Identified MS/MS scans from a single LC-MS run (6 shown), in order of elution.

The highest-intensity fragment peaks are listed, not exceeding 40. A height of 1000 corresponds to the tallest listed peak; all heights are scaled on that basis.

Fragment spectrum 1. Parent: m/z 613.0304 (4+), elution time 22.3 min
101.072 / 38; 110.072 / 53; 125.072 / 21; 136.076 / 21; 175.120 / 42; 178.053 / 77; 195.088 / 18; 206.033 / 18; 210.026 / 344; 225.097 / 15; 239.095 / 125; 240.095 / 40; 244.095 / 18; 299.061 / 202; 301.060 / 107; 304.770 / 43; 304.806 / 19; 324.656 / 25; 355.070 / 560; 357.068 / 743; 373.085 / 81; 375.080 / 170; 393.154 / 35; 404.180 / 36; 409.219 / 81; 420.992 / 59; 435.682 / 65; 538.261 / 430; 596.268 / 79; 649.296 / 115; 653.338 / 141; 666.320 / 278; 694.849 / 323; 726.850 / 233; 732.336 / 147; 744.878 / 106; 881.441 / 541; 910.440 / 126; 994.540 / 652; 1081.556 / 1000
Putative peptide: AGQDGHM[Oxidation]NAVM[Oxidation]SHSLSKQEYAR
How sure: 90%
PTMs: oxidation on M7 and oxidation on M11
Backbone bonds with an ion: 9 of 21
Neutral mass: 2448.092 Da
Matched peaks:
- 101.072: a2
- 110.072: Imm-H
- 136.076: Imm-Y
- 175.120: y1
- 195.088: internal GH
- 225.097: internal SH
- 240.095: b3-NH3
- 244.095: internal QD
- 324.656: y5-H2O++
- 409.219: y3
- 538.261: y4
- 649.296: y5-NH3
- 653.338: y11++
- 666.320: y5
- 694.849: y12-CH4SO++
- 726.850: y12++
- 881.441: y7
- 994.540: y8
- 1081.556: y9

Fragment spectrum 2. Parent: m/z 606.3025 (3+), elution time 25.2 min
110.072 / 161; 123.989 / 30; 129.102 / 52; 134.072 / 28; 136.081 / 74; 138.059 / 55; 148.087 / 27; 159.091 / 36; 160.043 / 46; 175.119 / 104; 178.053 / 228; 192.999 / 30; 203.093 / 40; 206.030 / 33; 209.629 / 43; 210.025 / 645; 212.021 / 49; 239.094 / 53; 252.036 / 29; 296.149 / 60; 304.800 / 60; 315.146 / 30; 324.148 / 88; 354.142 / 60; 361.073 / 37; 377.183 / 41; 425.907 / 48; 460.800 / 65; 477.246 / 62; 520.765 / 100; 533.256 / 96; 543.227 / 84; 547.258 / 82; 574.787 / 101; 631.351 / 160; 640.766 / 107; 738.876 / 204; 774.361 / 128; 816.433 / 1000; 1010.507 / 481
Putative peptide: HWQGQGLGHGQQQTVR
How sure: 90%
PTMs: none
Backbone bonds with an ion: 6 of 15
Neutral mass: 1815.886 Da
Matched peaks:
- 110.072: Imm-H
- 159.091: Imm-W
- 175.119: y1
- 296.149: a2
- 315.146: internal WQ
- 324.148: b2
- 477.246: y8++
- 631.351: y5
- 738.876: y14-NH3++
- 816.433: y7
- 1010.507: y9

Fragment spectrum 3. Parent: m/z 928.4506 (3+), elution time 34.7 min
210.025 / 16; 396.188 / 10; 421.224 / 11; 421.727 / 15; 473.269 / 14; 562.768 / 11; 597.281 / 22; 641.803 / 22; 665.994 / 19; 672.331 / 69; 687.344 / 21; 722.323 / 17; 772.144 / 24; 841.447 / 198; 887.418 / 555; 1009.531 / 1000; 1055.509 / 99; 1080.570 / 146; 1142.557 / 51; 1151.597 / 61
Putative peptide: RSEVAESQPASSASSSAAAPAPAAETAGPK
How sure: 90%
PTMs: none
Backbone bonds with an ion: 9 of 29
Neutral mass: 2782.330 Da
Matched peaks:
- 421.224: y9++
- 473.269: y5
- 562.768: b11-H2O++
- 641.803: b13-H2O++
- 672.331: b6
- 841.447: y9
- 887.418: b8
- 1009.531: y11
- 1055.509: b10
- 1080.570: y12
- 1142.557: b11
- 1151.597: y13

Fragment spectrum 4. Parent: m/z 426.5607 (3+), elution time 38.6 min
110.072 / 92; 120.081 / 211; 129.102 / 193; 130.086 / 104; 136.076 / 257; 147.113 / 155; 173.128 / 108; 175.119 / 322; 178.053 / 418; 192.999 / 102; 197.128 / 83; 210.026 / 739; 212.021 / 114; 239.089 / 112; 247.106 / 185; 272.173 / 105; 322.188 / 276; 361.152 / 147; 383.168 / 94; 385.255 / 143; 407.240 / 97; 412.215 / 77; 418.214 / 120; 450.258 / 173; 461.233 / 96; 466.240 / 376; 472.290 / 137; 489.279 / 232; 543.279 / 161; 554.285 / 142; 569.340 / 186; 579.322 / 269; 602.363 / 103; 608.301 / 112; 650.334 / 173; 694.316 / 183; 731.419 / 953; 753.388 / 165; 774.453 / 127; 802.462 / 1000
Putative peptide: QYSPASMRPIK
How sure: 90%
PTMs: none
Backbone bonds with an ion: 4 of 10
Neutral mass: 1276.660 Da
Matched peaks:
- 129.102: y1-H2O
- 130.086: y1-NH3
- 136.076: Imm-Y
- 147.113: y1
- 361.152: b3-H2O
- 450.258: y8++
- 731.419: y6
- 802.462: y7

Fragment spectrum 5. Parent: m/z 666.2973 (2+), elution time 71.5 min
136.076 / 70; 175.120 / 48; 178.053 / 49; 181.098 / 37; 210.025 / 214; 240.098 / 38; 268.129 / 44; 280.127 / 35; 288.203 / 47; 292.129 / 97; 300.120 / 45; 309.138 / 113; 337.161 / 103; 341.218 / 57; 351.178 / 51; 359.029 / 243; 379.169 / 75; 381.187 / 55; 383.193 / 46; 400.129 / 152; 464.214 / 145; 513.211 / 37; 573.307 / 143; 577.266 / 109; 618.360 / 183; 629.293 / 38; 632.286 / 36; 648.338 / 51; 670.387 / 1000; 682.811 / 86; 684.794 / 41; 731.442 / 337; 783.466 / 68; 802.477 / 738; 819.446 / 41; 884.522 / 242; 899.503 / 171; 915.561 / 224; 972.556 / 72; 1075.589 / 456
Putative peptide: YQPSTYQPSNF
How sure: 90%
PTMs: none
Backbone bonds with an ion: 4 of 10
Neutral mass: 1330.580 Da
Matched peaks:
- 136.076: Imm-Y
- 280.127: y2
- 292.129: b2
- 464.214: y4
- 577.266: b5
Probable co-eluting peptide: EQC[Carbamidomethyl]LALTTQLR [z=2] - y1 175.120, y2 288.203, y5 618.360, y6 731.442, y7 802.477, y8 915.561, y9 1075.589

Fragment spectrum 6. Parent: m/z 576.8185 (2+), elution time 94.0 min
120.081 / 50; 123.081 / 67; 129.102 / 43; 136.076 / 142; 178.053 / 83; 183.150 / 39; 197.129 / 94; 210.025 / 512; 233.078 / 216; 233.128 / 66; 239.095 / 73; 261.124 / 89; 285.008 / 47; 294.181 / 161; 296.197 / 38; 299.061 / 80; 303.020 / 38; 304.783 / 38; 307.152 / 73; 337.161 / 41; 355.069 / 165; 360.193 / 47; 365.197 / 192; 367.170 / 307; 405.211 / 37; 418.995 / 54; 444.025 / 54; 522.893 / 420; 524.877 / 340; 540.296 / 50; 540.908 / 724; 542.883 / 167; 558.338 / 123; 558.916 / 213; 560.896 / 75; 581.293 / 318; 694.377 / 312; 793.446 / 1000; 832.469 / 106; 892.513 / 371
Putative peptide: YPVVLSAEFK
How sure: 99%
PTMs: none
Backbone bonds with an ion: 5 of 9
Neutral mass: 1151.622 Da
Matched peaks:
- 120.081: Imm-F
- 129.102: y1-H2O
- 136.076: Imm-Y
- 233.128: a2
- 261.124: b2
- 294.181: y2
- 296.197: internal PVV
- 360.193: b3
- 405.211: y3-H2O
- 581.293: y5
- 694.377: y6
- 793.446: y7
- 892.513: y8

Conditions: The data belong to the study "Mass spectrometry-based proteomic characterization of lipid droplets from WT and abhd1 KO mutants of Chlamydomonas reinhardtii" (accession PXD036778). Sample origin: Chlamydomonas reinhardtii. Lipid droplets isolated by sucrose gradient flotation from French-press lysed N-starved cells, detergent and salt washed, trypsin digested, nanoLC-MS/MS on Q Exactive HF, label-free. Experimental condition: material: isolated lipid droplets; treatment: nitrogen starvation; genotype: abhd1-1 knockout. Enzymatic digestion was performed using trypsin. Spectrometer: Q Exactive HF.